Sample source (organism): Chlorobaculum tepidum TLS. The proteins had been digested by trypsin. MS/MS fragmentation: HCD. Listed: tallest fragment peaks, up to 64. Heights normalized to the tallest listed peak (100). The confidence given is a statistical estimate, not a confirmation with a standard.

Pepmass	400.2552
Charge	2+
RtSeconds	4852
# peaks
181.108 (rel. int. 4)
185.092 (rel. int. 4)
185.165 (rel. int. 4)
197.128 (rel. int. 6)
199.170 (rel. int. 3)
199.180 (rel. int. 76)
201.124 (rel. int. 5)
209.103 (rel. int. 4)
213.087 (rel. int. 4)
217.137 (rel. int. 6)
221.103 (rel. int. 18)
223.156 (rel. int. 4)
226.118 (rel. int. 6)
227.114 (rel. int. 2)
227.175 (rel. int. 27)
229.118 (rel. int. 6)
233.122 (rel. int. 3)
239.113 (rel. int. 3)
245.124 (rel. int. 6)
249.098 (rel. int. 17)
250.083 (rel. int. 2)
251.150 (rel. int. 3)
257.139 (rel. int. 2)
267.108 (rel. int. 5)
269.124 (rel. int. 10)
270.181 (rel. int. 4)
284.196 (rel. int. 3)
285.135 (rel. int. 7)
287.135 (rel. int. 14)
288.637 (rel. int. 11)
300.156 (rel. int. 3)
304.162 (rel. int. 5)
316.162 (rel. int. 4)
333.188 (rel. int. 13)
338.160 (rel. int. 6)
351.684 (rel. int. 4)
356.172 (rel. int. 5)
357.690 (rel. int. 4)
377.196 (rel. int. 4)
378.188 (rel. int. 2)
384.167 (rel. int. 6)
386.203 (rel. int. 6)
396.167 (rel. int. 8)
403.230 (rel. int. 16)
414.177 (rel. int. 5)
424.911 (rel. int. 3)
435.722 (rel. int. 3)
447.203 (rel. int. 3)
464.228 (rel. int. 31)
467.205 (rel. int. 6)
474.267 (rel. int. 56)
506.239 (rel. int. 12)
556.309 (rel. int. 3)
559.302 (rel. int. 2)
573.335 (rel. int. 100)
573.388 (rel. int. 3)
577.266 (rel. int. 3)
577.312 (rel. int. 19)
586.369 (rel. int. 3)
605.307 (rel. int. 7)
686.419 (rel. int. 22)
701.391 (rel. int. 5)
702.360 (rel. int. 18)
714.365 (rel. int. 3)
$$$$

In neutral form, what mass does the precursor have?
798.496 Da [(m/z − 1.00728) × 2].

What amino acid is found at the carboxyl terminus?
Arginine, symbol R.

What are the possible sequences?
LLVAVER 0.99

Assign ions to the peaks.
199.180 a2
201.124 int(VE-CO)
227.175 b2
229.118 int(VE)
270.181 int(VAV)
284.196 int(LVA)
287.135 y2-NH3
300.156 int(AVE)
304.162 y2
386.203 y3-NH3
403.230 y3
474.267 y4
556.309 y5-NH3
573.335 y5
686.419 y6
Further peaks fit a co-eluting peptide: EHFAHLMASR (3+), giving b2 267.108, y3 333.188, b3 414.177, y4 464.228, y5 577.312